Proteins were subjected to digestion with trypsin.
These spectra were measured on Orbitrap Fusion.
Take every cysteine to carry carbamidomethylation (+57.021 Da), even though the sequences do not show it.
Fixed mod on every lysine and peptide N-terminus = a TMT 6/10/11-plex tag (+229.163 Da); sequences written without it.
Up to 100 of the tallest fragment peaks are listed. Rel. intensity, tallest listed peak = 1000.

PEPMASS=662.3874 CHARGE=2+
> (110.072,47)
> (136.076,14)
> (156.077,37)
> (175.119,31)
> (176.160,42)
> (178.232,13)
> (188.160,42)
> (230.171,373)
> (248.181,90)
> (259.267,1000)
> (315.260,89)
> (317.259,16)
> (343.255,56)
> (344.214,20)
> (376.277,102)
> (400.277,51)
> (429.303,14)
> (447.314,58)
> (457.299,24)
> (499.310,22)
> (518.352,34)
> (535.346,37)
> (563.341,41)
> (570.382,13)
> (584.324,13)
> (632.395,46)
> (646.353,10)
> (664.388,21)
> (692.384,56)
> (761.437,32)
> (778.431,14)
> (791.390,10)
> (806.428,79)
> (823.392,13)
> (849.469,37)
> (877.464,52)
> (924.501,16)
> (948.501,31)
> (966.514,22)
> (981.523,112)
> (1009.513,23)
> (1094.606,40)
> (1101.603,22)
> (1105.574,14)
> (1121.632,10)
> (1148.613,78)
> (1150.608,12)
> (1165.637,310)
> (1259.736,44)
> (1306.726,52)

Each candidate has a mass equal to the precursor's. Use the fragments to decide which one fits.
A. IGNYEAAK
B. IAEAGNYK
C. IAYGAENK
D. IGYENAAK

It is D, IGYENAAK. The b and y ion matches total 10 for A, 4 for B, 4 for C and 14 for D.

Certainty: near certain
Matched peaks: 376.277 = y(1), 447.314 = y(2), 518.352 = y(3), 632.395 = y(4), 761.437 = y(5), 924.501 = y(6), 981.523 = y(7), 343.255 = b(1), 400.277 = b(2), 563.341 = b(3), 692.384 = b(4), 806.428 = b(5), 877.464 = b(6), 948.501 = b(7), 429.303 = y(2)-18, 315.260 = a(1), 535.346 = a(3), 664.388 = a(4), 778.431 = a(5), 849.469 = a(6), 136.076 = imm. Y, 230.171 = intact tag